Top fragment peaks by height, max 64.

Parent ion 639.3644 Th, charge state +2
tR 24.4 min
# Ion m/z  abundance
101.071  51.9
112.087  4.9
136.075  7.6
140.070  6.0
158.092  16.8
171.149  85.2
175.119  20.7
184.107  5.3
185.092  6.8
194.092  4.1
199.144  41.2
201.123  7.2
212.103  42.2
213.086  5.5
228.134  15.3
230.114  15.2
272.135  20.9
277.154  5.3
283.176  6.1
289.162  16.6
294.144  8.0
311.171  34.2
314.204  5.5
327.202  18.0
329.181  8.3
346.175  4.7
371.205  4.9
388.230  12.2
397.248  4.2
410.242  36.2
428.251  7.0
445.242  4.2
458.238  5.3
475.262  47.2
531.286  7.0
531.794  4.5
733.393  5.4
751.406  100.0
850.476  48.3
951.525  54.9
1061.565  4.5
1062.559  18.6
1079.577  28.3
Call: VVQTVLYSVGGR - confident
Modified residues: none; Precursor error: +0.2 ppm; Backbone bonds with an ion: 8 of 11; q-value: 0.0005; Protein: Long-chain-fatty-acid--CoA ligase (A0A5J6BAJ3); Position in protein: 314-325; Taxon: Ctenopharyngodon idella; Residues whose order the peaks leave open: L6-Y7
Fragment ions: 751.41: y7, 171.15: a2, 951.53: y9, 101.07: imm. Q, 850.48: y8, 475.26: y5, 212.10: QT-H2O internal, 199.14: b2, 410.24: b4-H2O, 311.17: VQT-H2O internal, 1079.58: y10, 272.14: y3-NH3, 175.12: y1, 1062.56: y10-NH3, 327.20: b3, 158.09: y1-NH3, 289.16: y3, 228.13: VQ internal, 230.11: QT internal, 388.23: y4, 329.18: VQT internal, 136.08: imm. Y, 201.12: TV internal, 531.29: y10-H2O^2+, 428.25: b4, 733.39: y7-H2O, 458.24: y5-NH3, 277.15: LY internal, 112.09: imm. R-NH3, 371.21: y4-NH3, 1061.57: y10-H2O

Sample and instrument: Sample from Ctenopharyngodon idella. Digestion protease: trypsin. Acquisition instrument: Q Exactive.